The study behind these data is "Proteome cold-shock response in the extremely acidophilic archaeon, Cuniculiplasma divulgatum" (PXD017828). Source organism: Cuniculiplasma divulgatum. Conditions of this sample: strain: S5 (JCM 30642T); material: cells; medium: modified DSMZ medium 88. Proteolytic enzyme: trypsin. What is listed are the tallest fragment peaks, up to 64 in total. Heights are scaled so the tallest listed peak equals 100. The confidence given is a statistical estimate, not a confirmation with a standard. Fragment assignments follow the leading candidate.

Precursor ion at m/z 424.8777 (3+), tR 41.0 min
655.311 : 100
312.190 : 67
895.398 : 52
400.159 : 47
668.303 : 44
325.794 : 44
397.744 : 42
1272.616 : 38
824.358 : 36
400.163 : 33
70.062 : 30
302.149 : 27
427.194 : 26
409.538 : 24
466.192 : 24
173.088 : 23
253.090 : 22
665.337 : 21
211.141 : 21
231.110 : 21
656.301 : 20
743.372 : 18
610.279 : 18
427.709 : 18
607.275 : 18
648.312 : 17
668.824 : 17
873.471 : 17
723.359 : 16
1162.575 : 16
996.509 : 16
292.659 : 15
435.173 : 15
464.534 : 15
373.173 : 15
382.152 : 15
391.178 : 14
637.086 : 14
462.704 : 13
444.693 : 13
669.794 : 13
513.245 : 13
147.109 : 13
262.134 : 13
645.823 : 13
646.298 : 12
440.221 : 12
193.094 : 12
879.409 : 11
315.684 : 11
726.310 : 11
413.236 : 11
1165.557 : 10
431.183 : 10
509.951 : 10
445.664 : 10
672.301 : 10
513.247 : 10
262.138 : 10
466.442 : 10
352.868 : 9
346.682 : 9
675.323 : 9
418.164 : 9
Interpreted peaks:
y(2) +DK	262.138
y(3) +E	391.178
y(8)	873.471
b(3) +FDH	400.163
b(4) +I	513.245
y(3)-H2O	373.173
b(3)-H2O	382.152
prec	1272.616
Interpretation: FDHIVGNVEDK, 90%
Chemical formula: C56H85N15O19
Monoisotopic mass: 1271.6146 Da
Matched intensity: 12%
Backbone bonds with an ion: 4 of 10
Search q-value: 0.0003
Stretches of unproven order: F1-H3, V5-V8, D10-K11